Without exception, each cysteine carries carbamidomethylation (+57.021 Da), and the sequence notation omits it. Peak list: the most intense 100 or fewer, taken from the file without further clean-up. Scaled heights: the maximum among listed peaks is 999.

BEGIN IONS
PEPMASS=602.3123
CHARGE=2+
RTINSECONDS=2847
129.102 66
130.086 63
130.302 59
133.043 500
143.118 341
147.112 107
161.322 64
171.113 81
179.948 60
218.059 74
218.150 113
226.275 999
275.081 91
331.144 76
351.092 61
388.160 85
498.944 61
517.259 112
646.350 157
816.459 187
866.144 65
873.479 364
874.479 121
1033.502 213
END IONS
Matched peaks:
- y1 +K, 147.112
- y2 +A, 218.150
- y6, 646.350
- y8 +GL, 816.459
- y9 +G, 873.479
- y10 +C, 1033.502
- y10++, 517.259
- b2 +GL, 171.113
- b3 +C, 331.144
- b4 +G, 388.160
- y1-H2O, 129.102
- y1-NH3, 130.086
- a2, 143.118
- internal CG, 218.059
- internal CGG, 275.081
- imm. C(cam), 133.043
- y9 iso1, 874.479
First choice: GLCGGLNSNIAK
Conf.: 99%
Bonds covered: 6 of 11
Protein's organism: Chlamydomonas reinhardtii

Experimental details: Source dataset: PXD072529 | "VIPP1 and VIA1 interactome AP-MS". Species in the dataset: Synechocystis sp. PCC 6803 and Chlamydomonas reinhardtii. Experimental condition: extract: co-immunoprecipitation eluate, in-gel trypsin digest. Cleaved with trypsin. Fragmentation = HCD.